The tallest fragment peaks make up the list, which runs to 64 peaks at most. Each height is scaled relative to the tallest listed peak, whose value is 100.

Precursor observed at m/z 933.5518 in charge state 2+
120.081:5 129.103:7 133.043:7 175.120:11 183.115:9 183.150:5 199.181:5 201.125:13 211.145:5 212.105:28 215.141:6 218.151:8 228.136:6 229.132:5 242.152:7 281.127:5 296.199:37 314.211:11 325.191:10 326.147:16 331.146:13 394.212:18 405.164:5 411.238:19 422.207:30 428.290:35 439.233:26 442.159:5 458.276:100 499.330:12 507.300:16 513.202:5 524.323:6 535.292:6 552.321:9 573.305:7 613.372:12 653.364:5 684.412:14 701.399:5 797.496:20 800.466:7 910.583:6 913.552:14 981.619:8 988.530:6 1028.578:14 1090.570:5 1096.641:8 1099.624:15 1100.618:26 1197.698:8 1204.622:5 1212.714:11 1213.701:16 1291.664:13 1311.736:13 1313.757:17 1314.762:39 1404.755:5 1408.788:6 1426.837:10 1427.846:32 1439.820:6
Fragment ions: 129.103 = y1-H2O, 183.115 = b2-H2O, 201.125 = b2, 218.151 = y2, 296.199 = b3-H2O, 314.211 = b3, 428.290 = y4, 499.330 = y5, 613.372 = y6, 684.412 = y7, 797.496 = y8, 910.583 = y9, 981.619 = y10, 1096.641 = y11, 1197.698 = y12, 1311.736 = y13
Call: VTIIQNTDAILANAPLAK
Conf.: firm
Other contenders: none
Mods: none | Mass error: +14.4 ppm | Share of listed intensity explained: 26% | Backbone bonds with an ion: 13 of 17 | Precursor neutral mass: 1865.089 Da | Residues the ladder does not order: V1-T2, I4-Q5, P15-L16, A17-K18

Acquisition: Digestion of the proteins employed trypsin. Instrument used: Orbitrap Fusion Lumos. Fragmentation used: HCD.